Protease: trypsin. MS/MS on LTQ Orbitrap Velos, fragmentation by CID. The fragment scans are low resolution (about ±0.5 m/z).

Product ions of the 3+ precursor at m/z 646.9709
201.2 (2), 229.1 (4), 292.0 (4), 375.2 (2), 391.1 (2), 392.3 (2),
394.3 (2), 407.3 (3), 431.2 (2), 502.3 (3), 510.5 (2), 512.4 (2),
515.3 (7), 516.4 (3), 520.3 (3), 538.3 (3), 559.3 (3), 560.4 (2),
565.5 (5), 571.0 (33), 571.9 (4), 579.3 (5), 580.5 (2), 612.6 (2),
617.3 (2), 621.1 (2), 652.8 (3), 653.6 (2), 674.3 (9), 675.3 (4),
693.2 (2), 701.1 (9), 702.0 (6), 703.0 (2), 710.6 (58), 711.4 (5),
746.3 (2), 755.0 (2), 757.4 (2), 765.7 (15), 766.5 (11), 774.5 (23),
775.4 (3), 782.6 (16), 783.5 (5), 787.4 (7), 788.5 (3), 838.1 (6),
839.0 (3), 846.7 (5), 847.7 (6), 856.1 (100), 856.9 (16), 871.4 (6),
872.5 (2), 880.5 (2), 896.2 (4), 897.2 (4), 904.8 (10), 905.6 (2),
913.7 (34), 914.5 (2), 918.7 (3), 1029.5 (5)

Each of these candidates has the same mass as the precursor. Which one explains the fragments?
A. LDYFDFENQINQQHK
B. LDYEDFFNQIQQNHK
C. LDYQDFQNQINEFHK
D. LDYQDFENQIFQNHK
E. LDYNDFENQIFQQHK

LDYQDFQNQINEFHK, candidate C. Number of matched b and y ions: 7 for A, 8 for B, 18 for C, 12 for D and 7 for E.

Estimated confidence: confident, 99%
Annotated peaks:
m/z 229.1: b(2)
m/z 392.3: b(3)
m/z 502.3: b(4)-H2O
m/z 515.3: y(8)^2+
m/z 520.3: b(4)
m/z 571.0: y(13)^3+
m/z 579.3: y(9)^2+
m/z 617.3: b(5)-H2O
m/z 652.8: y(10)^2+
m/z 674.3: y(5)
m/z 675.3: y(5) isotope
m/z 710.6: y(11)^2+
m/z 765.7: y(12)-H2O^2+ or y(12)-NH3^2+
m/z 774.5: y(12)^2+
m/z 782.6: b(6)
m/z 783.5: b(6) isotope
m/z 787.4: y(6)
m/z 788.5: y(6) isotope
m/z 856.1: y(13)^2+
m/z 904.8: y(14)-H2O^2+ or y(14)-NH3^2+
m/z 913.7: y(14)^2+
m/z 1029.5: y(8)